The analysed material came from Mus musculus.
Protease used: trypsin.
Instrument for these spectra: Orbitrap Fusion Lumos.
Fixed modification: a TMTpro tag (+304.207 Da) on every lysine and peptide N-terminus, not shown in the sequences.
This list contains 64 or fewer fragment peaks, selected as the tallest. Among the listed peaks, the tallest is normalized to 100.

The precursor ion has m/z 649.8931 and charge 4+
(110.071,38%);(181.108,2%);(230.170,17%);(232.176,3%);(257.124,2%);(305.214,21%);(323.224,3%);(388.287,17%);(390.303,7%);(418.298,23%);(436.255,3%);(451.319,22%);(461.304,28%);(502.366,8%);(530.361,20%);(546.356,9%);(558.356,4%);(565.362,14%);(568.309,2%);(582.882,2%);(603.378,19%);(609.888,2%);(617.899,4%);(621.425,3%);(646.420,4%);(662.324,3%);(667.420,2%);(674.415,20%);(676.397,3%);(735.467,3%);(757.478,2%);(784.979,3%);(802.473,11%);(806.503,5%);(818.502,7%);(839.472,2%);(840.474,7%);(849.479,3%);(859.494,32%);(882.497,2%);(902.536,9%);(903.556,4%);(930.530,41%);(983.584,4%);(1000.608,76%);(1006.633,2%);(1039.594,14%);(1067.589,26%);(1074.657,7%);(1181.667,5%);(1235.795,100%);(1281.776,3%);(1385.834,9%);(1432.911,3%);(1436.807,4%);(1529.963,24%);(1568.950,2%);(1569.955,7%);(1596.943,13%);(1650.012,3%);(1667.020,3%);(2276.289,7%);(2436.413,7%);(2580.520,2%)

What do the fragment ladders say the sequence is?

The 4+ precursor at m/z 649.8931 corresponds to a neutral mass of 2595.543 Da.

y series, reading in from the C-terminus, initial value water plus a proton (19.018):
y1 451.319: +432.301 = K(+304.21)
y2 565.362: +114.043 = N
y4 806.503: +241.141 = a mass that would fit L/I + Q
y5 903.556: +97.053 = P
y6 1000.608: +97.052 = P
y7 1432.911: +432.303 = K(+304.21)
y8 1529.963: +97.052 = P
y9 1667.020: +137.057 = H
Step from the final y ion to the whole peptide (MH+): 929.53 = an unassigned stretch

With a proton (1.007) as the starting point, the b ladder from the N-terminus reads:
b1 418.298: +417.291 = L/I with the terminal +304.21
b2 546.356: +128.058 = Q
b3 603.378: +57.022 = G
b4 674.415: +71.037 = A
b5 802.473: +128.058 = Q
b6 859.494: +57.021 = G
b7 930.530: +71.036 = A
b8 1067.589: +137.059 = H
b10 1596.943: +529.354 = a mass that would fit K(+304.21) + P

Partial sequence: LQGAQGAHPKPP{241.141}NK. L is written for L/I.

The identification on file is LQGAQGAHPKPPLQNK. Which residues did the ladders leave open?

LQ accounts for the 241.141 gap (calc. 241.143).
The whole peptide comes to 2595.543 Da, against 2595.543 measured.

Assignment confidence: 99%
Fragment assignments:
110.071	imm. H
257.124	int. QGA
305.214	whole tag
390.303	a1
418.298	b1
436.255	int. PPLQ
451.319	y1
502.366	int. PK-CO
530.361	int. PK
546.356	b2
565.362	y2
603.378	b3
646.420	a4
667.420	int. HPK
674.415	b4
676.397	y3-NH3
802.473	b5
806.503	y4
859.494	b6
902.536	a7
903.556	y5
930.530	b7
983.584	y6-NH3
1000.608	y6
1039.594	a8
1067.589	b8
1432.911	y7
1529.963	y8
1568.950	a10
1596.943	b10
1667.020	y9